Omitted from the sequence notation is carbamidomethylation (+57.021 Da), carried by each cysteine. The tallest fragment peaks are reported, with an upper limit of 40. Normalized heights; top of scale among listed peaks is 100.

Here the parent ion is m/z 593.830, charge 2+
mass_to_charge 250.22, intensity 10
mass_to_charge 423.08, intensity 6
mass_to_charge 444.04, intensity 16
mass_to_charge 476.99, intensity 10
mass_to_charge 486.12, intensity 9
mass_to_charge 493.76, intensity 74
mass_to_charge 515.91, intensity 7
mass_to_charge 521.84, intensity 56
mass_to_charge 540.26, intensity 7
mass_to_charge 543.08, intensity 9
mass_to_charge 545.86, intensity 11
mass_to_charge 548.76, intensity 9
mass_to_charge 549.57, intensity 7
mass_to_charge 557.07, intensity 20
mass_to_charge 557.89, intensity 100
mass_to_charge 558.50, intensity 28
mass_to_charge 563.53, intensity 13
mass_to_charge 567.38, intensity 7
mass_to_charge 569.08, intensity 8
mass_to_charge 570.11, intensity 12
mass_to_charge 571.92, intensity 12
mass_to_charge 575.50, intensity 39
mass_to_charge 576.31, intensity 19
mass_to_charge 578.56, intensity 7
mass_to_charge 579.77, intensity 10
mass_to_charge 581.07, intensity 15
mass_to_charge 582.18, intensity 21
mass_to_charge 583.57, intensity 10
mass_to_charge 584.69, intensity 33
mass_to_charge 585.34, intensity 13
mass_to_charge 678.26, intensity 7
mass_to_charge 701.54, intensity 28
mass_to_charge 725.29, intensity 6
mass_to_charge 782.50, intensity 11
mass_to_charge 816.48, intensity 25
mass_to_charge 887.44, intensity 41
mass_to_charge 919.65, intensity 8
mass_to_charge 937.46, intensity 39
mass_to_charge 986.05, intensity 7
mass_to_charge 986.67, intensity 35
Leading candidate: TVVADGSLGHPK[+6.0201]
Confidence: 99%
Runners-up: -
Formula: C45[13C]6H85N15O17; Monoisotopic mass: 1185.6449 Da; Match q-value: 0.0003; Source protein: Isoform 7 of PALM2-AKAP2 fusion protein (Pakap, O54931-7); Protein positions: 219-230; Taxon: Mus musculus; Measured neutral mass: 1185.645 Da; Order not fixed by the main ion series: T1-V2, G6-H10, P11-K12
Annotated peaks: y10(2+) (493.76) | y9 (887.44) | b10 (937.46) | y10 (986.67) | parent-H2O(2+) (584.69) | y7 (701.54) | y8 (816.48) | y4 or y9(2+) (444.04) | b9-H2O (782.50) | y2 (250.22) | b6 or y11(2+) (543.08) | b5 (486.12) | b10-H2O (919.65) | y5-NH3 (540.26) | b8-H2O (725.29)

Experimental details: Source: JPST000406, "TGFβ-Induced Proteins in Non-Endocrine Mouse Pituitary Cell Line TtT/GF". Organism(s): Mus musculus. The peptides come from proteins digested with trypsin. The mass spectrometer used for acquisition was LTQ Orbitrap. Fragments were measured at unit resolution, so match them within 0.5 m/z.